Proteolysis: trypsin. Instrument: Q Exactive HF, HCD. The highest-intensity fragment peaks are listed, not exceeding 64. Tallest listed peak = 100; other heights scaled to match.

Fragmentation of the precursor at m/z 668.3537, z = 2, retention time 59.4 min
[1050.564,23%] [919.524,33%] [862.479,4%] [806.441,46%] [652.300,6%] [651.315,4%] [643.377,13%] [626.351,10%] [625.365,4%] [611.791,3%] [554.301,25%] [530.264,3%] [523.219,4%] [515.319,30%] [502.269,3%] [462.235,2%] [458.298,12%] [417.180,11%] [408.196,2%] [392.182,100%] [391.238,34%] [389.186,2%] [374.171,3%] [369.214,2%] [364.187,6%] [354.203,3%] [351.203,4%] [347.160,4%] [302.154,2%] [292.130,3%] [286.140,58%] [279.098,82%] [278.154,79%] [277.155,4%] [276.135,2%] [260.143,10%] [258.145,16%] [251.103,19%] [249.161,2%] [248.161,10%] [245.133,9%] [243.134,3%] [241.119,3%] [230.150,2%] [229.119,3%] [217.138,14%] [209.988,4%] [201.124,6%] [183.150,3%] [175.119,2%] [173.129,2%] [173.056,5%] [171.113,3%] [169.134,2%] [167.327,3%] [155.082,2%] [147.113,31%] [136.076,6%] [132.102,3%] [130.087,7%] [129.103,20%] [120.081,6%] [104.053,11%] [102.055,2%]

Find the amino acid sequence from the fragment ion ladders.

Precursor at m/z 668.3537 and 2+, hence neutral mass 1334.693 Da.

The y ions, taken from the C-terminus, build up from water plus a proton (19.018):
y1 147.113: +128.095 = K
y2 248.161: +101.048 = T
y4 458.298: +210.137 = maybe L/I + P; order not shown
y5 515.319: +57.021 = G
y6 643.377: +128.058 = Q
y7 806.441: +163.064 = Y
y8 919.524: +113.083 = L/I
y9 1050.564: +131.040 = M
Whole peptide (MH+) minus the last y ion: 285.14 = maybe E + R, or V + W; order not shown

b ions, from the N-terminus, starting at a proton (1.007):
b2 173.056: +172.049 = maybe D + G; order not shown
b3 286.140: +113.084 = L/I
b4 417.180: +131.040 = M
b5 530.264: +113.084 = L/I

Putting the steps together: [gap 172.049]LMLYQG[gap 210.137]TK. This is not a full sequence. I and L are not distinguished.

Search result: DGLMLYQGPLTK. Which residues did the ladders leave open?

- DG: calculated 172.048, observed 172.049
- PL: calculated 210.137, observed 210.137
Its calculated mass is 1334.690 Da, and the precursor gives 1334.693.

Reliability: 0.99
Fragment assignments: 286.140 = b3+, 806.441 = y7+, 919.524 = y8+, 147.113 = y1+, 515.319 = y5+, 1050.564 = y9+, 129.103 = y1-H2O+, 258.145 = a3+, 643.377 = y6+, 458.298 = y4+, 417.180 = b4+, 104.053 = immonium M, 248.161 = y2+, 626.351 = y6-NH3+, 130.087 = y1-NH3+, 136.076 = immonium Y, 173.056 = b2+, 625.365 = y6-H2O+, 502.269 = a5+, 530.264 = b5+, 369.214 = internal GPLT, 302.154 = internal GLM, 230.150 = y2-H2O+, 462.235 = internal LYQG, 408.196 = internal MLY, 389.186 = a4+